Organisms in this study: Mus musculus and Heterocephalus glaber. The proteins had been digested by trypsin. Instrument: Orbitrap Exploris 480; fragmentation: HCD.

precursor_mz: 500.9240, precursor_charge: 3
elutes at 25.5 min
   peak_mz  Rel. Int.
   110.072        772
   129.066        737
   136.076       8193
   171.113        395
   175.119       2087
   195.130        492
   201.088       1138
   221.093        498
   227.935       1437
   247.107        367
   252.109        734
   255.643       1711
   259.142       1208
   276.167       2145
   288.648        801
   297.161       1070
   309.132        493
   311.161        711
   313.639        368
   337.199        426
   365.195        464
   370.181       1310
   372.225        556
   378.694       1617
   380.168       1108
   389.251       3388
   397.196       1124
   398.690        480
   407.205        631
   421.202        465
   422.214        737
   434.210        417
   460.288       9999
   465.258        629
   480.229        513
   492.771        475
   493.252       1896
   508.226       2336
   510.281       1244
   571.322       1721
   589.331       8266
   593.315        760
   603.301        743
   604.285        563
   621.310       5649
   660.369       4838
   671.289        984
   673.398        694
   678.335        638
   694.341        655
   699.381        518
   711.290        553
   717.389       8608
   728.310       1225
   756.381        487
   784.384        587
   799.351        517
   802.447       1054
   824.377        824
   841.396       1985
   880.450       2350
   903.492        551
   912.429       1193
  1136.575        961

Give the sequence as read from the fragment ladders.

At charge 3+, a precursor m/z of 500.9240 gives a neutral mass of 1499.750 Da.

Beginning at water plus a proton (19.018), read the y ions from the C-terminus:
y1 175.119: +156.101 = R
y2 276.167: +101.048 = T
y3 389.251: +113.084 = L/I
y4 460.288: +71.037 = A
y5 589.331: +129.043 = E
y6 660.369: +71.038 = A
y7 717.389: +57.020 = G
y8 880.450: +163.061 = Y
y 1136.575: +256.125 = perhaps Q + Q
Last y -> MH+ (whole peptide): 364.18 = an unassigned stretch

Here is the b series, read from the N-terminus and starting from a proton (1.007):
b2 171.113: +170.106 = maybe A + V, or G + L/I; order not shown
b4 365.195: +194.082 = maybe G + H; order not shown
b5 422.214: +57.019 = G
b6 493.252: +71.038 = A
b7 621.310: +128.058 = Q
b9 841.396: +220.086 = maybe G + Y; order not shown
b10 912.429: +71.033 = A

From these steps alone: [170.106][194.082]GAQYGAEALTR. Mass does not tell L from I, so L stands for either.

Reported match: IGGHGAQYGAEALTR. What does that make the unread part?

170.106: IG, 170.106 by calculation
194.082: GH, 194.080 by calculation
Its calculated mass is 1499.748 Da, and the precursor gives 1499.750.

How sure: very high, 99%
Explained peaks: 175.119 -> y1+; 276.167 -> y2+; 389.251 -> y3+; 195.130 -> y3++; 460.288 -> y4+; 589.331 -> y5+; 660.369 -> y6+; 717.389 -> y7+; 880.450 -> y8+; 1136.575 -> y11+; 694.341 -> y14++; 171.113 -> b2+; 365.195 -> b4+; 422.214 -> b5+; 493.252 -> b6+; 621.310 -> b7+; 311.161 -> b7++; 841.396 -> b9+; 421.202 -> b9++; 912.429 -> b10+; 259.142 -> y2-NH3+; 372.225 -> y3-NH3+; 571.322 -> y5-H2O+; 699.381 -> y7-H2O+; 603.301 -> b7-H2O+; 604.285 -> b7-NH3+; 824.377 -> b9-NH3+; 337.199 -> a4+; 465.258 -> a6+; 593.315 -> a7+; 129.066 -> GA internal; 201.088 -> AE internal; 221.093 -> YG internal; 252.109 -> GGH internal; 309.132 -> GGHG internal; 110.072 -> H immonium; 136.076 -> Y immonium